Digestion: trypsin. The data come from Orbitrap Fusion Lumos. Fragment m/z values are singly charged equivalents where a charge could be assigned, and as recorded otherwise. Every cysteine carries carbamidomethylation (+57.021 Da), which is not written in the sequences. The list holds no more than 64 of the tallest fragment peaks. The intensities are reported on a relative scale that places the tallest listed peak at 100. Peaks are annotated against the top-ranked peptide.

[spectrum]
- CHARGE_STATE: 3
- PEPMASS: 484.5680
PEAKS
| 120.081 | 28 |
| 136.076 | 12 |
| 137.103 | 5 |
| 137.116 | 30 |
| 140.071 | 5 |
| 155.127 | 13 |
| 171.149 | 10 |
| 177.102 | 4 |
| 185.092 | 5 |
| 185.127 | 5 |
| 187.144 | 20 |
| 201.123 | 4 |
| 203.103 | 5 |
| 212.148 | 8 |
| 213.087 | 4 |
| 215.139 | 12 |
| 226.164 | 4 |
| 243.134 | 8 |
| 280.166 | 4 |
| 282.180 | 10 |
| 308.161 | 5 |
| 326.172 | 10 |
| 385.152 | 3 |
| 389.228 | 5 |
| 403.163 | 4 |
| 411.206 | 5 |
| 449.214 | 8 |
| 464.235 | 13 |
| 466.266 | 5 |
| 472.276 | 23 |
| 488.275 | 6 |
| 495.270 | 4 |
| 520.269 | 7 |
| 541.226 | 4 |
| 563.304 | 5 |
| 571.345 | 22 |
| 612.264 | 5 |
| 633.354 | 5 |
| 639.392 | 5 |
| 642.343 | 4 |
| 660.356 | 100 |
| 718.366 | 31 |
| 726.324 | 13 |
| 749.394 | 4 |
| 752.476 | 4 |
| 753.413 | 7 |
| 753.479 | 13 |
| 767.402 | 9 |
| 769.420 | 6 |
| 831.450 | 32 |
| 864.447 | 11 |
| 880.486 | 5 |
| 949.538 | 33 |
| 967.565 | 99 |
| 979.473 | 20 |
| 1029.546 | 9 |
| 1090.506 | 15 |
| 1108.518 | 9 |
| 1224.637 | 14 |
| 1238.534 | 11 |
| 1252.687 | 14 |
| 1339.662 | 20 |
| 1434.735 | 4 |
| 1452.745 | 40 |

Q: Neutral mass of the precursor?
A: 1450.682 Da [(m/z − 1.00728) × 3].

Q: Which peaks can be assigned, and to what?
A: 155.127 [y1 +K(+8.01)]; 212.148 [y2 +G]; 464.235 [y4 +HD]; 563.304 [y5 +V]; 660.356 [y6 +P]; 864.447 [y8 +GF]; 979.473 [y9 +D]; 1108.518 [y10 +E]; 137.116 [y1-H2O]; 642.343 [y6-H2O]; 1090.506 [y10-H2O]; 213.087 [b2-H2O]; 326.172 [b3-H2O]; 203.103 [a2]; 449.214 [PVHD internal]; 120.081 [imm(F)]

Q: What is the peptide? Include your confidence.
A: ETLEDGFPVHDGK(+8.01)
Reliability: almost certain, 99%

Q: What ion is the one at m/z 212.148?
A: For m/z 212.148, the assignment is y2: the last 2 residues (GK), charge 1+.

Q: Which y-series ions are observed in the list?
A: y1, y2, y4, y5, y6, y8, y9 and y10.

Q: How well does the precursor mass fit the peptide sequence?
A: Compared with the calculated m/z (484.5679), the error amounts to +0.1 ppm.

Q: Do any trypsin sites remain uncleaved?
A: Zero missed sites.